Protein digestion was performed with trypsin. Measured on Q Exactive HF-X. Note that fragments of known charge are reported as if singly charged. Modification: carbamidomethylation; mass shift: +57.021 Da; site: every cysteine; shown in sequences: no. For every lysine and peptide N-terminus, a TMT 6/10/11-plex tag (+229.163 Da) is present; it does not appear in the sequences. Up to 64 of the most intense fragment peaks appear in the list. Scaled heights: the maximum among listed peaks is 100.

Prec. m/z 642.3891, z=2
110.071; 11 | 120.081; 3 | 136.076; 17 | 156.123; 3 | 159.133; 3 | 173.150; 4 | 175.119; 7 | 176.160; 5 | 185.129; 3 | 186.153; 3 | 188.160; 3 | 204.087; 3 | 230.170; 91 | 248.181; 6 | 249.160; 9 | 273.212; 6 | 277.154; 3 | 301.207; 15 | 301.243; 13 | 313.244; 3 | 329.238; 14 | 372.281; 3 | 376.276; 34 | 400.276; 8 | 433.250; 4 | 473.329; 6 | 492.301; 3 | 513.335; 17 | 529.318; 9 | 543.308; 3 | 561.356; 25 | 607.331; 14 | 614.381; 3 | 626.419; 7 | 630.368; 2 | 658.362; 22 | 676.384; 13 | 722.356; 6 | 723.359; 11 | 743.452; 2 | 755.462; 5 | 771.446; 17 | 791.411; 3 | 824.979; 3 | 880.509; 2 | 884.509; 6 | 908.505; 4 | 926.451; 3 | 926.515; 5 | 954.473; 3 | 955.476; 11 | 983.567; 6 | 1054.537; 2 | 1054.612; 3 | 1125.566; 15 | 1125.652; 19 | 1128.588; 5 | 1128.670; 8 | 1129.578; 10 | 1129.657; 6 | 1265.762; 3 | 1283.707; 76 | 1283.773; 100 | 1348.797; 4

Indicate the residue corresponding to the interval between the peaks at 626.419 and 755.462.
Difference 129.043, in line with glutamate (E) (residue mass 129.043).

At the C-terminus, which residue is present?
Lysine (K)

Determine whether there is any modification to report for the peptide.
Negative.

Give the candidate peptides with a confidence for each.
AVEELHK (0.99)

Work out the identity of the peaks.
m/z 110.071: immonium H
m/z 230.170: whole tag
m/z 273.212: a1
m/z 301.207: b1
m/z 372.281: a2
m/z 376.276: y1
m/z 400.276: b2
m/z 513.335: y2
m/z 529.318: b3
m/z 626.419: y3
m/z 630.368: a4
m/z 658.362: b4
m/z 743.452: a5
m/z 755.462: y4
m/z 771.446: b5
m/z 880.509: a6
m/z 884.509: y5
m/z 908.505: b6
m/z 983.567: y6
m/z 1283.773: precursor